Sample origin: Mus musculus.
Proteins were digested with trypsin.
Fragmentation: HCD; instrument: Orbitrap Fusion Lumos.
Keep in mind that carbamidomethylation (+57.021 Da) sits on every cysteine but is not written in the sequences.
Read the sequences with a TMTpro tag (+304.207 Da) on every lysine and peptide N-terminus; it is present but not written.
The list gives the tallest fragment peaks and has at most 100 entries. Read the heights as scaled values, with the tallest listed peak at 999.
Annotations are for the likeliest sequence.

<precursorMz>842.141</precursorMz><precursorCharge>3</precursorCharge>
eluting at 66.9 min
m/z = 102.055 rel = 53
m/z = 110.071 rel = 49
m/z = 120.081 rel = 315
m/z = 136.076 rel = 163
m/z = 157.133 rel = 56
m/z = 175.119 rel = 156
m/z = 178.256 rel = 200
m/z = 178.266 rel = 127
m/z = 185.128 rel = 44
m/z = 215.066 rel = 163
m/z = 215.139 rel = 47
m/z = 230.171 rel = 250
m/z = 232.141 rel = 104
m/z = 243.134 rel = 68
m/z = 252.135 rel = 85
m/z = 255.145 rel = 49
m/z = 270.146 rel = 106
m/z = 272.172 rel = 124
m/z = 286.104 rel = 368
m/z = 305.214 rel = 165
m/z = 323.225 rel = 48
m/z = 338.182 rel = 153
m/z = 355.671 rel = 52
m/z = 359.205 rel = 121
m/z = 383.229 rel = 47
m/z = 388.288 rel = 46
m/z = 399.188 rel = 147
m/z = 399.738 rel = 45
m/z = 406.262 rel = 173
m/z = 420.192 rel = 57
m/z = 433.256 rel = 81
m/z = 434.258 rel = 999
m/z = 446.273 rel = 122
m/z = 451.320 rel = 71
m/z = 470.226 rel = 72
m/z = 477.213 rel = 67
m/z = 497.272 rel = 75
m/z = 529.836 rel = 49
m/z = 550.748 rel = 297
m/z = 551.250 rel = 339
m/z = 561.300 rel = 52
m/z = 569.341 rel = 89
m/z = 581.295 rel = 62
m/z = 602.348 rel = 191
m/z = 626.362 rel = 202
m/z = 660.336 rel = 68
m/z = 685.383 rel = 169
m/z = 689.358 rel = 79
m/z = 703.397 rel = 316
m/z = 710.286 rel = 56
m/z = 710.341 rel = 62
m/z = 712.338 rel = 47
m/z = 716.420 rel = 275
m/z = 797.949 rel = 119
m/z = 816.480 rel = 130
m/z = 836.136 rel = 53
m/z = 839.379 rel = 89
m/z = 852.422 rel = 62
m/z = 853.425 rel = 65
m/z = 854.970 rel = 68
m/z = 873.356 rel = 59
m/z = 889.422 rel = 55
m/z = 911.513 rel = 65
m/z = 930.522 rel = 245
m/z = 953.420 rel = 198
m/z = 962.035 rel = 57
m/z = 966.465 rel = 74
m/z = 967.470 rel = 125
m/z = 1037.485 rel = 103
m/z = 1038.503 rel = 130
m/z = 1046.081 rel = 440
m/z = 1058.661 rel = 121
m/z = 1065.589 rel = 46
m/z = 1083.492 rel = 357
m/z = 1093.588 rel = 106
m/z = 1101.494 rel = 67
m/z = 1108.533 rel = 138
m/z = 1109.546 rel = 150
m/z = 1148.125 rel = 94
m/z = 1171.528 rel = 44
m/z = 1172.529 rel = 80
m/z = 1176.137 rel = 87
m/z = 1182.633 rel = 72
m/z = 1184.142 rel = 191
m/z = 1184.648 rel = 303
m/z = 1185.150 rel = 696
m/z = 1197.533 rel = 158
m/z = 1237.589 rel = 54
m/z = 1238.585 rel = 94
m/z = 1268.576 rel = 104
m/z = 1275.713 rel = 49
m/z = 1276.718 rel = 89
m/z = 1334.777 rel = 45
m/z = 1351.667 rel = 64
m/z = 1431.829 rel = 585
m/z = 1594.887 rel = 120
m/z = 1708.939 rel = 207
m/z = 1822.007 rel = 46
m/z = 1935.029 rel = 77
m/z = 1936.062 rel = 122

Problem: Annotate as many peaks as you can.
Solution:
* 175.119 = y1
* 272.172 = y2
* 359.205 = y3
* 569.341 = y5
* 626.362 = y6
* 1058.661 = y7
* 529.836 = y7++
* 1334.777 = y9
* 1431.829 = y10
* 716.420 = y10++
* 1594.887 = y11
* 797.949 = y11++
* 1708.939 = y12
* 854.970 = y12++
* 1822.007 = y13
* 911.513 = y13++
* 962.035 = y14++
* 1046.081 = y16++
* 434.258 = b1
* 602.348 = b3
* 703.397 = b4
* 816.480 = b5
* 930.522 = b6
* 1093.588 = b7
* 255.145 = y2-NH3
* 685.383 = b4-H2O
* 406.262 = a1
* 1065.589 = a7
* 836.136 = prec-H2O+++
* 215.139 = internal TI
* 252.135 = internal PAT-H2O
* 270.146 = internal PAT
* 383.229 = internal PATI
* 497.272 = internal PATIN
* 660.336 = internal PATINY
* 102.055 = Imm-E
* 120.081 = Imm-F
* 136.076 = Imm-Y
* 305.214 = intact tag

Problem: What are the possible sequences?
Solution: EPATINYPFEKGPLSPR - near certain, 99%
Probable co-eluting peptide: EM[Oxidation]EENFALEAANYQDTIGR, charge 3, m/z 841.07; its peaks: y2 232.141, y4 446.273, y5 561.300, b2 581.295, y6 689.358, b4 839.379, y7 852.422, b5 953.420, y8 966.465, y10 1108.533, b7 1171.528, y11 1237.589